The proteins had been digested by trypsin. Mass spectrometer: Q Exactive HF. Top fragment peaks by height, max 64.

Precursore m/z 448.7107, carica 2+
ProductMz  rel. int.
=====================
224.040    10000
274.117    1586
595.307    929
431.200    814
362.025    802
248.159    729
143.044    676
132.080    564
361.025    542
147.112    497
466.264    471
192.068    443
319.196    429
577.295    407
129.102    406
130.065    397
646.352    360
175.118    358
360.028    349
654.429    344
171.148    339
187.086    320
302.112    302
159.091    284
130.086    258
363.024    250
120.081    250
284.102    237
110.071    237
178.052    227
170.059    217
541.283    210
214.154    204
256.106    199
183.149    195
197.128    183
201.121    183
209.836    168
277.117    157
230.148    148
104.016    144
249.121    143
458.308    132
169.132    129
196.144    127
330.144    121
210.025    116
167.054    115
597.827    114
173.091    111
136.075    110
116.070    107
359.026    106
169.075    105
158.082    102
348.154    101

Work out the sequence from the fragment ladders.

The uncharged mass of the precursor at m/z 448.7107 (2+) is 895.407 Da.

The y-ion series, read from the C-terminus, with a start of 19.018 (water plus a proton):
y1 147.112: +128.094 = K
y2 248.159: +101.047 = T
y3 319.196: +71.037 = A
y4 466.264: +147.068 = F
y5 595.307: +129.043 = E
From the last y ion to the whole peptide (MH+): 301.11 = possibly D + W

Result: {301.11}EFATK, incomplete where a mass is shown.

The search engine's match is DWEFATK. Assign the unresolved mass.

301.11: DW, 301.106 by calculation
Its calculated mass is 895.408 Da, and the precursor gives 895.407.

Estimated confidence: 99%
Fragment assignments:
m/z 147.112: y1 +K
m/z 248.159: y2 +T
m/z 319.196: y3 +A
m/z 466.264: y4 +F
m/z 595.307: y5 +E
m/z 302.112: b2 +DW
m/z 129.102: y1-H2O
m/z 130.086: y1-NH3
m/z 230.148: y2-H2O
m/z 577.295: y5-H2O
m/z 284.102: b2-H2O
m/z 274.117: a2
m/z 330.144: internal EFA-H2O
m/z 348.154: internal EFA
m/z 120.081: immonium F
m/z 159.091: immonium W